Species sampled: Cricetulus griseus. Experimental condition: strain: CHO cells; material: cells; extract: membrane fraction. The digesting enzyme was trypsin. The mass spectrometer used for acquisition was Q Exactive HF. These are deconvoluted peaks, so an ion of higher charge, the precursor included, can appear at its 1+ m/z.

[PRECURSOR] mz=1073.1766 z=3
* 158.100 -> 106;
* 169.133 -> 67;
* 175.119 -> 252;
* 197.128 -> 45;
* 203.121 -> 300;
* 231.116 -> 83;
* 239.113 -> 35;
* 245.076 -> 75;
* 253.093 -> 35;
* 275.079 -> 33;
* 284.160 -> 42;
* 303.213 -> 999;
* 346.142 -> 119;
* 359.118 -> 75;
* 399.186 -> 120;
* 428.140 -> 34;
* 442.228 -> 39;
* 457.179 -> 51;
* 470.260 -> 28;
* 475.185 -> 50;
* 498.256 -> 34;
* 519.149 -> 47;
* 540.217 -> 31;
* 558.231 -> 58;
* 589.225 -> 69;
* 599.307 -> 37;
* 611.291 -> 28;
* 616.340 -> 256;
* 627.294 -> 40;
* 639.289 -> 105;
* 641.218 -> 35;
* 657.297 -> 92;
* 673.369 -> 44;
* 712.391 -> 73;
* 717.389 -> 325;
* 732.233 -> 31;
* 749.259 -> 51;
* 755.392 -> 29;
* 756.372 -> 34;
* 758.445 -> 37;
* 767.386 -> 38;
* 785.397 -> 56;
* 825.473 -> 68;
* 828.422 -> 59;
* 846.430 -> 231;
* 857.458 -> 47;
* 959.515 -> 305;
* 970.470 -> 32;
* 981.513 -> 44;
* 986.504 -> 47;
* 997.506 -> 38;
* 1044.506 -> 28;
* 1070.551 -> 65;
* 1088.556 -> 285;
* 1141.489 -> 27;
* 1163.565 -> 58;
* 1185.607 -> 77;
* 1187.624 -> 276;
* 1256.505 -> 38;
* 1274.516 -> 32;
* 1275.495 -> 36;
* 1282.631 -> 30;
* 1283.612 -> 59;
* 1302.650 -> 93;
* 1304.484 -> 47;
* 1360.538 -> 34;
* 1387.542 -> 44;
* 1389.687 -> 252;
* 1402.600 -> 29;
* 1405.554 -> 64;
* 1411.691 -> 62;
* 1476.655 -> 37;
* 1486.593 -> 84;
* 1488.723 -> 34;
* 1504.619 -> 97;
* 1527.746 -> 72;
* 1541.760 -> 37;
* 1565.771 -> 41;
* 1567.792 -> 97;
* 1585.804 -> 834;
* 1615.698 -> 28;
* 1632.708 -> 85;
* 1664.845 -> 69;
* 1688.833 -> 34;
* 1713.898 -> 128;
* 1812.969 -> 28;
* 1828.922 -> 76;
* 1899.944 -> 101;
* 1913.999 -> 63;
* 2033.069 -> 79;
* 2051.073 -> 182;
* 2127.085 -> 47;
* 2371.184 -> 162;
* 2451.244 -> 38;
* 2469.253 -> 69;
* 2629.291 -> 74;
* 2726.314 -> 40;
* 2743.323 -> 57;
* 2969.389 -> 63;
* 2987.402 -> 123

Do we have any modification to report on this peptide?
Affirmative: carbamidomethylation on C6.

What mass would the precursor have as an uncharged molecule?
The calculation (m/z − 1.00728) × 3 returns 3216.508 Da.

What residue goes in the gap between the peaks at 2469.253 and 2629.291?
Measured gap 160.038 versus residue mass 160.031: a match to cysteine (C) with carbamidomethylation.

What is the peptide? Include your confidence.
MVDENC(+57.02)VGFDHTVKPVSDVELETPTDKR 99%

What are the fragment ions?
- int. PV-CO, 169.133
- y1, 175.119
- int. PV, 197.128
- a2, 203.121
- b2, 231.116
- int. HT, 239.113
- int. DE, 245.076
- int. DH, 253.093
- int. NC(+57.02), 275.079
- int. PVS, 284.160
- y2, 303.213
- b3, 346.142
- int. DEN, 359.118
- int. PVSD, 399.186
- int. PTDK, 442.228
- b4-H2O, 457.179
- b4, 475.185
- int. PVSDV, 498.256
- int. DENC(+57.02), 519.149
- b5, 589.225
- y5-NH3, 599.307
- y5, 616.340
- int. PVSDVE, 627.294
- y6, 717.389
- b6-NH3, 732.233
- b6, 749.259
- y7-H2O, 828.422
- y7, 846.430
- y15²⁺, 857.458
- y8, 959.515
- y9-H2O, 1070.551
- y9, 1088.556
- y21²⁺, 1185.607
- y10, 1187.624
- y11, 1302.650
- b12-H2O, 1387.542
- y12, 1389.687
- b12, 1405.554
- b13, 1504.619
- y14-H2O, 1567.792
- y14, 1585.804
- b14-NH3, 1615.698
- b14, 1632.708
- y15, 1713.898
- y16, 1812.969
- y17, 1913.999
- y18-H2O, 2033.069
- y18, 2051.073
- y22-H2O, 2451.244
- y22, 2469.253
- y23, 2629.291
- y24-NH3, 2726.314
- y24, 2743.323
- y26-H2O, 2969.389
- y26, 2987.402

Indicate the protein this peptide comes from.
Multifunctional protein CAD (Cad, A0A9J7GDP4), residues 782 to 809; the same sequence is also encoded elsewhere (other genes: 1).

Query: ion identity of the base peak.
Peak at m/z 303.213, assigned y2: the last 2 residues (KR), charge 1+.